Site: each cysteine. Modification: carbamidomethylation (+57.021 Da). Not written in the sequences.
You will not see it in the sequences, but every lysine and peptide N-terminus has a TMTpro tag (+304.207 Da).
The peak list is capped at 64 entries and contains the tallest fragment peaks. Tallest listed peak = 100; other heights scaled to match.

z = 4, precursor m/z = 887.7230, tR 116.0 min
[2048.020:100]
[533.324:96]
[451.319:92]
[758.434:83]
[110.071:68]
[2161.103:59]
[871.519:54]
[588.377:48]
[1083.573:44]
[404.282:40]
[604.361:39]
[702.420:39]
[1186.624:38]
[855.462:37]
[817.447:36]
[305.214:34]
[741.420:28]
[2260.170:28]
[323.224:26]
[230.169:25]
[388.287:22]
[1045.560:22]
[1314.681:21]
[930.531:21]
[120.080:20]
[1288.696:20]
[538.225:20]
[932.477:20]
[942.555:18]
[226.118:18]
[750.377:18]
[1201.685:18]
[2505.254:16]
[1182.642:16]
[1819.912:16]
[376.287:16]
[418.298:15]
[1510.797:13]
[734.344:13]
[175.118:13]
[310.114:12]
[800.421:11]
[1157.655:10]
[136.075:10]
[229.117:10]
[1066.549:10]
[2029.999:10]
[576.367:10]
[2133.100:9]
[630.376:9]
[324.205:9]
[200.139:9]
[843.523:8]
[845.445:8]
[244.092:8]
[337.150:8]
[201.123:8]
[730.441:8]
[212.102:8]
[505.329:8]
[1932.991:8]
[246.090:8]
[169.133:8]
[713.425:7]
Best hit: VEPQLAEDQPVHGDIDLVMNLIDNHK (almost certain, 99%)
Calculated monoisotopic mass: 3546.8638 Da | Precursor mass error: -0.2 ppm | Matched intensity: 70% | Backbone bonds with an ion: 21 of 25 | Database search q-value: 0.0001 | Neutral mass: 3546.863 Da | Residues the ladder does not order: E7-D8, P10-V11, H12-D14
Annotated peaks: b16+ (2048.02); b2+ (533.32); y1+ (451.32); b4+ (758.43); H immonium (110.07); b17+ (2161.10); b5+ (871.52); y2+ (588.38); b1+ (404.28); y3+ (702.42); b8+ (1186.62); y4+ (817.45); cleaved tag (305.21); b18+ (2260.17); b9+ (1314.68); y5+ (930.53); y8+ (1288.70); b6+ (942.56); internal-PQ (226.12); b20+ (2505.25); b14+ (1819.91); a1+ (376.29); b11+ (1510.80); internal-HGD (310.11); y4-NH3+ (800.42); y7+ (1157.66); internal-DI (229.12); b16-H2O+ (2030.00); a17+ (2133.10); b3+ (630.38); a5+ (843.52); internal-DQ (244.09); internal-DI-CO (201.12); a4+ (730.44); a2+ (505.33); b15+ (1932.99); internal-MN (246.09)

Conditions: In terms of species, the sample is from Mus musculus. Experimental condition: material: chondrocytes; extract: total protein (unenriched); fraction: 11. Protein cleavage by trypsin. Instrument of acquisition: Orbitrap Fusion Lumos.